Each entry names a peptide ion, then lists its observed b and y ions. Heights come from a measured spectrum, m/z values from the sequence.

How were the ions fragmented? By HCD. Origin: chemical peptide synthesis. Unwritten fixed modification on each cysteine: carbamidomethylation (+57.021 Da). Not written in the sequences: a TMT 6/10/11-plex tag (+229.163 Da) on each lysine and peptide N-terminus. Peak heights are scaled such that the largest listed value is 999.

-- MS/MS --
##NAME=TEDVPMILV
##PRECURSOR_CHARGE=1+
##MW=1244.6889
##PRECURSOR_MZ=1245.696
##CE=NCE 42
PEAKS
(231.170 10) (y2);
(331.218 90) (b1);
(460.260 150) (b2);
(575.287 999) (b3);
(674.356 90) (b4);
(771.409 60) (b5);
(902.449 30) (b6)

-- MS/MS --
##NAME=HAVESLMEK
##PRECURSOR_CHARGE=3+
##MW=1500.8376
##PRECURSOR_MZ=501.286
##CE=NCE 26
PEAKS
(269.171 100) (b3 2+);
(318.683 160) (y3 2+);
(333.692 280) (b4 2+);
(367.229 30) (b1);
(375.225 30) (y4 2+);
(376.276 380) (y1);
(377.208 769) (b5 2+);
(433.750 110) (b6 2+);
(438.266 130) (b2);
(505.318 999) (y2);
(537.335 160) (b3);
(563.792 30) (b8 2+);
(636.359 889) (y3);
(666.377 140) (b4);
(749.443 80) (y4);
(753.409 320) (b5);
(836.475 90) (y5);
(866.493 220) (b6)

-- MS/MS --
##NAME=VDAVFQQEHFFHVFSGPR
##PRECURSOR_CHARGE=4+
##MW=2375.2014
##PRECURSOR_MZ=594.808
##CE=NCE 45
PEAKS
(165.100 70) (y3 2+);
(175.119 70) (y1);
(267.145 10) (y7 3+);
(272.172 40) (y2);
(329.193 70) (y3);
(329.239 110) (b1);
(400.214 30) (y7 2+);
(416.225 190) (y4);
(444.266 999) (b2);
(515.303 939) (b3);
(547.283 20) (y9 2+);
(563.294 410) (y5);
(614.371 569) (b4);
(615.812 10) (y10 2+);
(642.333 80) (b9 2+);
(662.362 200) (y6);
(715.867 20) (b10 2+);
(761.440 150) (b5);
(799.421 200) (y7);
(889.498 80) (b6);
(946.489 230) (y8);
(1017.557 50) (b7);
(1093.558 170) (y9);
(1146.599 120) (b8);
(1230.617 40) (y10);
(1359.659 10) (y11)

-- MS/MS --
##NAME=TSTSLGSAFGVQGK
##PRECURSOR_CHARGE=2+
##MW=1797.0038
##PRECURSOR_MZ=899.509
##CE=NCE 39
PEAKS
(331.218 579) (b1);
(376.276 599) (y1);
(418.250 400) (b2);
(433.297 999) (y2);
(519.298 519) (b3);
(561.356 849) (y3);
(606.330 859) (b4);
(660.424 250) (y4);
(717.446 619) (y5);
(719.414 410) (b5);
(776.435 480) (b6);
(863.467 519) (b7);
(864.514 549) (y6);
(934.504 440) (b8);
(935.551 270) (y7);
(1022.583 140) (y8);
(1079.605 280) (y9);
(1081.573 250) (b9);
(1138.594 310) (b10);
(1192.689 110) (y10);
(1237.663 140) (b11)

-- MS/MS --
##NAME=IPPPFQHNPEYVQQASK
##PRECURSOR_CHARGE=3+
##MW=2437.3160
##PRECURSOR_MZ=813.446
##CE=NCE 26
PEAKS
(343.254 679) (b1);
(376.276 80) (y1);
(395.735 10) (y5 2+);
(440.307 30) (b2);
(463.308 180) (y2);
(523.803 280) (b7 2+);
(534.345 230) (y3);
(580.824 999) (b8 2+);
(629.351 30) (b9 2+);
(639.848 140) (y9 2+);
(662.403 210) (y4);
(693.872 190) (b10 2+);
(696.870 40) (y10 2+);
(765.399 110) (y11 2+);
(775.404 210) (b11 2+);
(781.481 80) (b5);
(790.462 300) (y5);
(824.938 190) (b12 2+);
(829.428 10) (y12 2+);
(888.967 120) (b13 2+);
(889.530 210) (y6);
(909.540 220) (b6);
(951.489 30) (y14 2+);
(952.996 70) (b14 2+);
(988.515 40) (b15 2+);
(1000.015 60) (y15 2+);
(1032.031 10) (b16 2+);
(1046.599 50) (b7);
(1048.542 490) (y16 2+);
(1052.594 130) (y7);
(1160.641 70) (b8);
(1181.636 30) (y8);
(1278.689 500) (y9);
(1392.732 80) (y10);
(1529.791 10) (y11)

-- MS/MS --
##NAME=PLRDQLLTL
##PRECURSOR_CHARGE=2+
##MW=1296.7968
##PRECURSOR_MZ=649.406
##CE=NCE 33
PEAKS
(132.102 55) (y1);
(233.150 555) (y2);
(356.221 333) (b4 2+);
(420.250 166) (b5 2+);
(476.793 389) (b6 2+);
(533.335 999) (b7 2+);
(583.858 833) (b8 2+);
(711.435 111) (b4);
(952.578 111) (b6);
(1065.662 166) (b7)

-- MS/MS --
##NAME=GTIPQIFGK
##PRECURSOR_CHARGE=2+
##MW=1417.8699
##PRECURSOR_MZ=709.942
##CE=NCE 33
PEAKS
(287.192 60) (b1);
(376.276 120) (y1);
(388.239 420) (b2);
(433.297 210) (y2);
(459.784 60) (y6 2+);
(501.323 999) (b3);
(516.326 10) (y7 2+);
(580.366 290) (y3);
(693.450 130) (y4);
(726.435 130) (b5);
(821.508 50) (y5);
(839.519 110) (b6);
(918.561 979) (y6);
(986.587 60) (b7);
(1031.645 60) (y7);
(1043.609 20) (b8);
(1132.693 20) (y8)

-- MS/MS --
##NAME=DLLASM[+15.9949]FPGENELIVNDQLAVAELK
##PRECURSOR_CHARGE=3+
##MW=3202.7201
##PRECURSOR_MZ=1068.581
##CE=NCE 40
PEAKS
(345.197 280) (b1);
(376.276 939) (y1);
(458.281 360) (b2);
(489.360 719) (y2);
(571.365 539) (b3);
(618.402 500) (y3);
(642.402 709) (b4);
(689.440 919) (y4);
(729.434 539) (b5);
(788.508 450) (y5);
(859.545 509) (y6);
(876.470 699) (b6);
(972.629 170) (y7);
(1023.538 999) (b7);
(1100.688 60) (y8);
(1177.612 40) (b9);
(1215.715 70) (y9);
(1306.655 110) (b10);
(1329.758 110) (y10);
(1428.826 100) (y11);
(1549.741 50) (b12)

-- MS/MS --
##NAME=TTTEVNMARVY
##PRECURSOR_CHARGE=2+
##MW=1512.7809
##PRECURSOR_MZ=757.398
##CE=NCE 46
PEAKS
(182.081 80) (y1);
(281.150 70) (y2);
(331.218 220) (b1);
(432.266 170) (b2);
(437.251 50) (y3);
(508.288 70) (y4);
(533.313 240) (b3);
(639.328 60) (y5);
(662.356 999) (b4);
(753.371 40) (y6);
(761.424 360) (b5);
(852.440 100) (y7);
(875.467 430) (b6);
(981.482 50) (y8);
(1006.508 30) (b7);
(1077.545 40) (b8);
(1082.530 20) (y9)